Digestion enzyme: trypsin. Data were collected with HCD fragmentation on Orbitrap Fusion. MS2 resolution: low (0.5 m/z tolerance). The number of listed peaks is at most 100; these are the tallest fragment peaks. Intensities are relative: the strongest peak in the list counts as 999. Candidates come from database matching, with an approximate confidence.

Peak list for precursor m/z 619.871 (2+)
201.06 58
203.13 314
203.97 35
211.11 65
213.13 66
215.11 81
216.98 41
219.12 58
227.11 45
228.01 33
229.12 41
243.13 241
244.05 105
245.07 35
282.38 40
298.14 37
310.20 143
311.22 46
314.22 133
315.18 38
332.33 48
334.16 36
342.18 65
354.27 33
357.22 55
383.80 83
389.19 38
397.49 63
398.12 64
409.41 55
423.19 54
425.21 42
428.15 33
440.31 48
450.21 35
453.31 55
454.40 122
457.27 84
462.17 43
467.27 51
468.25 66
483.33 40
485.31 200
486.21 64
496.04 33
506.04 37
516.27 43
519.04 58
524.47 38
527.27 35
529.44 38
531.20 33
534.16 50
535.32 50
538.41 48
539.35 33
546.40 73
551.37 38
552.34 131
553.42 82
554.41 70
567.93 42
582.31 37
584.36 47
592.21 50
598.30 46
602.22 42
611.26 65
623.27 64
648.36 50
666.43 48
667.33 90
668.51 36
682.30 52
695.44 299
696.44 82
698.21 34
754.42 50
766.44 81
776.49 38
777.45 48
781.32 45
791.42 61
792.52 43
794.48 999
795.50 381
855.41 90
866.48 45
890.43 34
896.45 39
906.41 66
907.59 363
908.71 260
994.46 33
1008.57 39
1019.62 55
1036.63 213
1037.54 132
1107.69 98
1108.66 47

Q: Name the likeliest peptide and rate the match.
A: {"KDQLPLVLEAL": "99%"}

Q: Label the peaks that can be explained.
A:
203.13  y2 +AL
332.33  y3 +E
754.42  y7
485.31  b4
582.31  b5 +P
695.44  b6 +L
794.48  b7 +V
907.59  b8 +L
454.40  b8²⁺
1036.63  b9 +E
1107.69  b10 +A
314.22  y3-H2O
227.11  b2-NH3
354.27  b3-H2O
467.27  b4-H2O
468.25  b4-NH3
776.49  b7-H2O
777.45  b7-NH3
1019.62  b9-NH3
457.27  a4
486.21  b4 M+1
696.44  b6 M+1
795.50  b7 M+1
908.71  b8 M+1
1037.54  b9 M+1
1108.66  b10 M+1

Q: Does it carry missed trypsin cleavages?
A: Missed sites: 1, after K1.